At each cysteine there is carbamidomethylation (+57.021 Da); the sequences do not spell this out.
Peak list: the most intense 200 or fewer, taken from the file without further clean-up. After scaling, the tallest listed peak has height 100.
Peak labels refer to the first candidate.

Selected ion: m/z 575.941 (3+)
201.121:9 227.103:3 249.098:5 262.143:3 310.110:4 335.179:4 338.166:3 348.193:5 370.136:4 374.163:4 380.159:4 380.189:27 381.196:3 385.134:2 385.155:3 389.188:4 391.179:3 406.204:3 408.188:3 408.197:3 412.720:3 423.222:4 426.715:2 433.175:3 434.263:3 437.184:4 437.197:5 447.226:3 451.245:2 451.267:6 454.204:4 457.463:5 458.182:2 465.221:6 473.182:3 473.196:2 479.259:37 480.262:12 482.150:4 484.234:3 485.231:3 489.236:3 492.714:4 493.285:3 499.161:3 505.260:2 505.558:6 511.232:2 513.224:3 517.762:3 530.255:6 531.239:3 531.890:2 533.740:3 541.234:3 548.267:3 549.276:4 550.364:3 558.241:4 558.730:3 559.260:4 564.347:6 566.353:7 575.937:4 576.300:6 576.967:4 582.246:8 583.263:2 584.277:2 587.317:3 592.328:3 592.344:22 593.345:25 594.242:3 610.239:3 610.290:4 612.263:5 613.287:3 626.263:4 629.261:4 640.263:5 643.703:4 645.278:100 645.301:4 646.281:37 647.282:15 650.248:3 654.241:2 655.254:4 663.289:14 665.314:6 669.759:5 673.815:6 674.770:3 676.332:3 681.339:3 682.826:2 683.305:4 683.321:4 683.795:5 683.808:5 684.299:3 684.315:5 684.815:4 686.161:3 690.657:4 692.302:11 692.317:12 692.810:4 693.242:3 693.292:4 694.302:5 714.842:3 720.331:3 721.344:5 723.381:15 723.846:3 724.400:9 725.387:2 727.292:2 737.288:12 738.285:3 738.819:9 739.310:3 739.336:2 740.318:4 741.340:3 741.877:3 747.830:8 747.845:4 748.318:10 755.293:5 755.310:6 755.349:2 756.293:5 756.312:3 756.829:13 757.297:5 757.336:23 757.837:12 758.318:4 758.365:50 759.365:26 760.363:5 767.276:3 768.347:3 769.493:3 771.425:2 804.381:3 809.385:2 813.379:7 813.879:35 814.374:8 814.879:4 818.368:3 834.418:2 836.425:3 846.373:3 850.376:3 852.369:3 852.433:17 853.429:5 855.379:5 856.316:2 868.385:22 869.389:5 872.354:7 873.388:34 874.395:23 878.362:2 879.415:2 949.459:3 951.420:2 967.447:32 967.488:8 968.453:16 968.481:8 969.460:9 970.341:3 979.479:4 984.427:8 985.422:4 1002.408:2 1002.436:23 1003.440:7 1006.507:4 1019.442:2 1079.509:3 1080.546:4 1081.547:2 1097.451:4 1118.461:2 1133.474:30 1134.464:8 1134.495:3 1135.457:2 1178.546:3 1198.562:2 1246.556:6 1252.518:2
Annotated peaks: -
Interpretation: no peptide assigned

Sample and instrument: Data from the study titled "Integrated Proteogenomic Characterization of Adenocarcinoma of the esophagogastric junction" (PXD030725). The sample is from Homo sapiens. Conditions of this sample: material: esophagogastric junction tissue. The digesting enzyme was trypsin. Recorded on autoflex.